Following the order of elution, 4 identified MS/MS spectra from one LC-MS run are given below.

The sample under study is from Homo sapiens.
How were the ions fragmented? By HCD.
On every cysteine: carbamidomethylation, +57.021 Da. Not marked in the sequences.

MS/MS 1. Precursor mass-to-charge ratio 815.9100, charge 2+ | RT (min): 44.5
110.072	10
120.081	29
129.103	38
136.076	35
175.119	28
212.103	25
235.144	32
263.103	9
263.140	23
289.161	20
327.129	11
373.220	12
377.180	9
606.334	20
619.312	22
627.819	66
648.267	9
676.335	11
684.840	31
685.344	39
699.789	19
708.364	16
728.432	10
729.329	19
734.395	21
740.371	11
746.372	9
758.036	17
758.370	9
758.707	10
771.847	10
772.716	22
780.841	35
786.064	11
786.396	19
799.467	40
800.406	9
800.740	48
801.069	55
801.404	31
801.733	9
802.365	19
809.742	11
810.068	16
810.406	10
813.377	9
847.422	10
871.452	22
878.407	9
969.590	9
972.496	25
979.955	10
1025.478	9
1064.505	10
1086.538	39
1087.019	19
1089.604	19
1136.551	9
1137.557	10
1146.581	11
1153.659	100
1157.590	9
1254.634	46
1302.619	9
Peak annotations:
  175.119 y1
  289.161 y3
  606.334 y6
  734.395 y7
  871.452 y8
  972.496 y9
  1086.538 y10
  1157.590 y11
  1254.634 y12
  627.819 y12 2+
  684.840 y13 2+
  263.140 b2
  377.180 b3
  1025.478 b9
  619.312 y12-NH3 2+
  676.335 y13-NH3 2+
  235.144 a2
  110.072 imm. H
  120.081 imm. F
  136.076 imm. Y
  685.344 y13 2+ isotope
Best candidate: YVNPANTHQFAVGGR (secure, 99%)
PTMs: none; Matched intensity: 40%; Bond coverage: 10 of 14; Residues the ladder does not order: Y1-V2, F10-V12

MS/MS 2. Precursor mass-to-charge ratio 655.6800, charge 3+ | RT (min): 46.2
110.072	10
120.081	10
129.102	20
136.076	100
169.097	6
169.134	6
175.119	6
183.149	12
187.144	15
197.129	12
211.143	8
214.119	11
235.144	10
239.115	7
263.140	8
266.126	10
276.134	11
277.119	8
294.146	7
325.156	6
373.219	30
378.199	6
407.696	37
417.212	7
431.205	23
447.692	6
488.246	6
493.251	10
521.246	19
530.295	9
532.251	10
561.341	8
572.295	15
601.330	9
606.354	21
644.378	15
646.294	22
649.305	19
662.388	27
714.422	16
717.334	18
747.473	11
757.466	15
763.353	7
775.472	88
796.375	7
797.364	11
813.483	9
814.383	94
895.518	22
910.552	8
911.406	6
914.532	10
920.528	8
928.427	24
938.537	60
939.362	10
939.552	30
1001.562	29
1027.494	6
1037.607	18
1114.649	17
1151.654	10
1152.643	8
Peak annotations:
  294.146 y2
  431.205 y3
  532.251 y4
  646.294 y5
  717.334 y6
  814.383 y7
  407.696 y7 2+
  928.427 y8
  1027.494 y9
  561.341 b5
  662.388 b6
  775.472 b7
  938.537 b8
  1037.607 b9
  1151.654 b10
  276.134 y2-H2O
  277.119 y2-NH3
  796.375 y7-H2O
  797.364 y7-NH3
  911.406 y8-NH3
  211.143 b2-NH3
  644.378 b6-H2O
  757.466 b7-H2O
  920.528 b8-H2O
  747.473 a7
  169.097 int PA
  214.119 int VN
  235.144 int YV-CO
  239.115 int TH
  263.140 int YV
  266.126 int HQ
  521.246 int PANTH
  649.305 int PANTHQ
  110.072 imm. H
  120.081 imm. F
  136.076 imm. Y
Best candidate: KVGLYTIYVNPANTHQF (secure, 99%)
PTMs: none; Matched intensity: 68%; Bond coverage: 11 of 16; Residues the ladder does not order: K1-Y5, Q16-F17

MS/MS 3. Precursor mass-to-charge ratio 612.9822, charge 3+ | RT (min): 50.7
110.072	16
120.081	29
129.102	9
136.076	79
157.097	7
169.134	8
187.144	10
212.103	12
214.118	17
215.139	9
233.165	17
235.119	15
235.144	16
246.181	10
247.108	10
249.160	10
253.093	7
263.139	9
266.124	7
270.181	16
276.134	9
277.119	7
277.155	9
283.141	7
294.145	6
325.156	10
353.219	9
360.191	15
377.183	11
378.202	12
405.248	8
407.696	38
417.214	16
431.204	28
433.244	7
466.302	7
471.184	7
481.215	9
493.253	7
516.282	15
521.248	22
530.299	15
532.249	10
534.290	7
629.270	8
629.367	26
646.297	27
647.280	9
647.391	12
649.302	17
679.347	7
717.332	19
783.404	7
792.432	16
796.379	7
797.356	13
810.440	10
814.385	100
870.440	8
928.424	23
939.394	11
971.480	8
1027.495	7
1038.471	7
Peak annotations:
  294.145 y2
  431.204 y3
  532.249 y4
  646.297 y5
  717.332 y6
  814.385 y7
  407.696 y7 2+
  928.424 y8
  1027.495 y9
  157.097 b2
  270.181 b3
  433.244 b4
  534.290 b5
  810.440 b7
  276.134 y2-H2O
  277.119 y2-NH3
  629.270 y5-NH3
  796.379 y7-H2O
  797.356 y7-NH3
  516.282 b5-H2O
  629.367 b6-H2O
  792.432 b7-H2O
  129.102 a2
  405.248 a4
  187.144 int TI-CO
  212.103 int NP
  214.118 int VN
  215.139 int TI
  235.144 int YV-CO
  249.160 int LY-CO
  263.139 int YV
  266.124 int HQ
  277.155 int LY
  283.141 int NPA
  360.191 int LYT-H2O
  377.183 int YVN
  378.202 int LYT
  481.215 int NTHQ
  521.248 int PANTH
  649.302 int PANTHQ
  110.072 imm. H
  120.081 imm. F
  136.076 imm. Y
Best candidate: VGLYTIYVNPANTHQF (secure, 99%)
PTMs: none; Matched intensity: 78%; Bond coverage: 12 of 15; Residues the ladder does not order: V1-G2, I6-Y7, Q15-F16

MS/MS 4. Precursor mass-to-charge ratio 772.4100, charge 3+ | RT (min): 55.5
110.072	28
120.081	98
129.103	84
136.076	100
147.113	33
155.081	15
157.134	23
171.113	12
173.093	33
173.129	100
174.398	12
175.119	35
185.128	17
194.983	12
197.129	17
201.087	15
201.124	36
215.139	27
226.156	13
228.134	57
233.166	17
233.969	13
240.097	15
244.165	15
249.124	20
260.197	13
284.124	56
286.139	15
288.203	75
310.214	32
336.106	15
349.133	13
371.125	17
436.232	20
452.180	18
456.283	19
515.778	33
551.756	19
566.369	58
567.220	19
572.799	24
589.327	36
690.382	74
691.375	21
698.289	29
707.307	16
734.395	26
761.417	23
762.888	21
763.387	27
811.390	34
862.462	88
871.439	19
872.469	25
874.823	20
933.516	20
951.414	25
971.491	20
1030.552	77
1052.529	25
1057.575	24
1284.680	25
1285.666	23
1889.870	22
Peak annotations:
  175.119 y1
  288.203 y2
  589.327 y5
  690.382 y6
  761.417 y7
  862.462 y8
  1030.552 y10
  515.778 y10 2+
  1285.666 b12
  284.124 int DPA
  456.283 int KVID
Best candidate: PMSVNAVMKVIDPATATSVDLR (probable, 90%)
PTMs: none; Matched intensity: 27%; Bond coverage: 7 of 21; Residues the ladder does not order: P1-D12, P13-A14, S18-D20